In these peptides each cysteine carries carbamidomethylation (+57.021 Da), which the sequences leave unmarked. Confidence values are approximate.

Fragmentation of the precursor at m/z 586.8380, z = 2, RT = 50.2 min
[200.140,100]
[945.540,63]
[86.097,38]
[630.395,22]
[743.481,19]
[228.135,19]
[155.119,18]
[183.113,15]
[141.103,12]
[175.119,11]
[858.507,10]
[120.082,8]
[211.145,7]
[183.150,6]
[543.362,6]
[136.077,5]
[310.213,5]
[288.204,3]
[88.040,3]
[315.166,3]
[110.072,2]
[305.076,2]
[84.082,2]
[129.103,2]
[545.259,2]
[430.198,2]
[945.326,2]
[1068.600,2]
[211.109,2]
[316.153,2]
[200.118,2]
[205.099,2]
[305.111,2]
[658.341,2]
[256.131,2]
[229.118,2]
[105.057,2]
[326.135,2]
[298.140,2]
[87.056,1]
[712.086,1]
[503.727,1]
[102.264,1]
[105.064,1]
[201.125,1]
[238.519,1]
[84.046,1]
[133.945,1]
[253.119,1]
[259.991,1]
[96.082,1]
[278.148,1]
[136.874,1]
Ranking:
#1 NISDISAALIR (confidence 0.99)
Molecular formula: C50H89N15O17; Theoretical neutral mass: 1171.6561 Da; Cleavages seen: 7 of 10; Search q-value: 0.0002; Protein match: Interferon-related developmental regulator N-terminal domain-containing protein (SMACR_07832, A0A8S8ZRL4); Position in protein: 143-153; Protein's organism: Sordaria macrospora
Ion assignments:
[200.140,100] "a2"
[945.540,63] "y9"
[86.097,38] "imm L/I"
[630.395,22] "y6"
[743.481,19] "y7"
[228.135,19] "b2"
[155.119,18] "none"
[183.113,15] "int IS-H2O"
[141.103,12] "none"
[175.119,11] "y1"
[858.507,10] "y8"
[120.082,8] "none"
[211.145,7] "none"
[183.150,6] "none"
[543.362,6] "y5"
[136.077,5] "none"
[310.213,5] "none"
[288.204,3] "y2"
[88.040,3] "imm D"
[315.166,3] "b3"
[110.072,2] "none"
[305.076,2] "none"
[84.082,2] "none"
[129.103,2] "none"
[545.259,2] "none"
[430.198,2] "b4"
[945.326,2] "none"
[1068.600,2] "none"
[211.109,2] "b2-NH3"
[316.153,2] "int ISD"
[200.118,2] "none"
[205.099,2] "none"
[305.111,2] "none"
[658.341,2] "none"
[256.131,2] "none"
[229.118,2] "int DI"
[105.057,2] "none"
[326.135,2] "none"
[298.140,2] "b3-NH3"
[87.056,1] "a1"
[712.086,1] "none"
[503.727,1] "none"
[102.264,1] "none"
[105.064,1] "none"
[201.125,1] "int IS"
[238.519,1] "none"
[84.046,1] "none"
[133.945,1] "none"
[253.119,1] "none"
[259.991,1] "none"
[96.082,1] "none"
[278.148,1] "none"
[136.874,1] "none"

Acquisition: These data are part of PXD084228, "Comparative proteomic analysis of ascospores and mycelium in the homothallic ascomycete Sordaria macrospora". The sample analysed here came from Sordaria macrospora. The sample: genotype: wild type; medium: SWG medium. Cleavage enzyme: trypsin. The peptide ions were fragmented by HCD; the mass spectrometer was Q Exactive HF.